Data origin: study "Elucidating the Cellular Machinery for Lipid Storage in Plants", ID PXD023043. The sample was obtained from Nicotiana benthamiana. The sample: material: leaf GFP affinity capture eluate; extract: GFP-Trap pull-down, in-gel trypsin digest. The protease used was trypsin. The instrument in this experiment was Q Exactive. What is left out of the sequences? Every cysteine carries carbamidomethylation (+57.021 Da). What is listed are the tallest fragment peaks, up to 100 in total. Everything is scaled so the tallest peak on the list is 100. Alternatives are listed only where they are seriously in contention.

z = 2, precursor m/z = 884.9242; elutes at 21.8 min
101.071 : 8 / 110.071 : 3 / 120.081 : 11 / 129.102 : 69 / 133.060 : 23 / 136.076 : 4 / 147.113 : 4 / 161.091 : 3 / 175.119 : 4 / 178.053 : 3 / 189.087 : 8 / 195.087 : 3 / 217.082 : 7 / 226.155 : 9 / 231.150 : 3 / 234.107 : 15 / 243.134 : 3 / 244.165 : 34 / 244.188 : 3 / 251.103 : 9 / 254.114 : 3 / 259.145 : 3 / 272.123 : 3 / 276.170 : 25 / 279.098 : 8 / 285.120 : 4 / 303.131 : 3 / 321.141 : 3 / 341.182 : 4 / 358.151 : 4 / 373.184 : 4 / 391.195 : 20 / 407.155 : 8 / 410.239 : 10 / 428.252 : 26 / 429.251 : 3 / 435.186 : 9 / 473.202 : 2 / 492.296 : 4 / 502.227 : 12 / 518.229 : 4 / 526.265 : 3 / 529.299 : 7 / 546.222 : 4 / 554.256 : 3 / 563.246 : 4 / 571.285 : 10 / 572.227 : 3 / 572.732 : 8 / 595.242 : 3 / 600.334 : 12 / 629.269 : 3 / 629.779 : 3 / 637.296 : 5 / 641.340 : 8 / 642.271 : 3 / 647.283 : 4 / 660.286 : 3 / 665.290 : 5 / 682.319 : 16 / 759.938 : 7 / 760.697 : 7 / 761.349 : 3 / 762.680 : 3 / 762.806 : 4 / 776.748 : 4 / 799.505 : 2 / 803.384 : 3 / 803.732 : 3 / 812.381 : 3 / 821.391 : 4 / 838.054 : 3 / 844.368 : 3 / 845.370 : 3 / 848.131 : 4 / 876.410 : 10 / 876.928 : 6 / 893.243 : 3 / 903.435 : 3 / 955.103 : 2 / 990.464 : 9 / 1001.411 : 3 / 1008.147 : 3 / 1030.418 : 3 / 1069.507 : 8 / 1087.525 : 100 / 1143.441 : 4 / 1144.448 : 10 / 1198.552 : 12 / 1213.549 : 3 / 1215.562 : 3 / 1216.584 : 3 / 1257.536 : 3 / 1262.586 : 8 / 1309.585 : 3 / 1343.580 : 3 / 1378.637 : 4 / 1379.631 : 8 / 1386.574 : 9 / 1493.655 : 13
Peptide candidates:
  FKDYQPSTSDATPSPK, probability 99%
PTMs: none; Chemical formula: C78H117N19O28; Calculated monoisotopic mass: 1767.8315 Da; Error: +1.3 ppm; Matched intensity: 60%; Bond coverage: 11 of 15; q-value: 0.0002; Measured neutral mass: 1767.834 Da; Order not fixed by the main ion series: F1-K2, T8-D10, P13-S14
Peak identities: 1087.53 y11 | 129.10 y1-H2O | 244.17 y2 | 428.25 y4 | 276.17 b2 | 391.20 b3 | 682.32 b5 | 1493.66 y14 | 1198.55 y12-NH3 | 600.33 y6 | 120.08 F immonium | 410.24 y4-H2O | 876.41 prec-NH3++ | 251.10 int(DY-CO) | 226.16 y2-H2O | 990.46 y10 | 189.09 int(ST) | 407.16 int(DYQ) | 1069.51 y11-H2O | 101.07 Q immonium | 279.10 int(DY) | 529.30 y5 | 665.29 b5-NH3 | 147.11 y1 | 136.08 Y immonium | 373.18 b3-H2O | 1378.64 y13 | 903.44 y9 | 259.15 b2-NH3 | 1215.56 y12 | 554.26 b4 | 161.09 int(ST-CO) | 761.35 b6-H2O | 526.27 a4